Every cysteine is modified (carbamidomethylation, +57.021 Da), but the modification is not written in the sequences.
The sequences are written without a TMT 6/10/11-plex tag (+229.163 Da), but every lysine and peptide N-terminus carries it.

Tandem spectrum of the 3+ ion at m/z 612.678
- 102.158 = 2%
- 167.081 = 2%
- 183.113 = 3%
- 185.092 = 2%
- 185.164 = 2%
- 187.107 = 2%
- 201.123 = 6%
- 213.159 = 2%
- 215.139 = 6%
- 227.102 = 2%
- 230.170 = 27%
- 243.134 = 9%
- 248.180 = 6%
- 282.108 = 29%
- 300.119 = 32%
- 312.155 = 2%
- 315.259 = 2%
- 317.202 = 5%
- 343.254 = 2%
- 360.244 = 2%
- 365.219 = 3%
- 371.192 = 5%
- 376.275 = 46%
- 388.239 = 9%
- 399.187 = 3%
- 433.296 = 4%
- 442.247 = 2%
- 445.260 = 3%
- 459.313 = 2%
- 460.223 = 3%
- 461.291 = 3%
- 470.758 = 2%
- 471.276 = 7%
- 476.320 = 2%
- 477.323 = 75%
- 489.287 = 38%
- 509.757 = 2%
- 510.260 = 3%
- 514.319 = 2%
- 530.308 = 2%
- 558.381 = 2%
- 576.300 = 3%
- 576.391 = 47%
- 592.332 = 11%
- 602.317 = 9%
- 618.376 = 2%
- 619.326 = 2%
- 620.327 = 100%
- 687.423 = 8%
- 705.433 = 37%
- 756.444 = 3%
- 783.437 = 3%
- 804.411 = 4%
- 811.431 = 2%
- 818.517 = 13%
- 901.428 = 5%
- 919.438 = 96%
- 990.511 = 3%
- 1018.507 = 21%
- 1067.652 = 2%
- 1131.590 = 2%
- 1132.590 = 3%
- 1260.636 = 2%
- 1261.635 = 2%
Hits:
1. SATMPSDVLEVTK [99%]
Modifications: only the fixed ones
Matched intensity: 91%
Peptide ends: one end was not made by the enzyme
Order taken from the database: P5-S6
Assigned peaks:
internal-PS-H2O 167.081
internal-VT-H2O 183.113
internal-PS 185.092
internal-VL-CO 185.164
internal-VT 201.123
internal-VL 213.159
internal-LE-CO 215.139
cleaved tag 230.170
internal-LE 243.134
internal-PSD-H2O 282.108
internal-PSD 300.119
b1+ 317.202
a2+ 360.244
y1+ 376.275
b2+ 388.239
internal-PSDV 399.187
y2-H2O+ 459.313
a3+ 461.291
b3-H2O+ 471.276
y2+ 477.323
b3+ 489.287
y3-H2O+ 558.381
y3+ 576.391
a4+ 592.332
b4-H2O+ 602.317
b4+ 620.327
y4-H2O+ 687.423
y4+ 705.433
b6+ 804.411
y5+ 818.517
b7-H2O+ 901.428
b7+ 919.438
a8+ 990.511
b8+ 1018.507
b9+ 1131.590
b9+ isotope 1132.590
b10+ 1260.636
b10+ isotope 1261.635

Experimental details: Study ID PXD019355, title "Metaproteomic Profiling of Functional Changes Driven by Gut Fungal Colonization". The sample was taken from Mus musculus. The sample was digested using trypsin. Fragmentation: HCD; instrument: Orbitrap Fusion Lumos.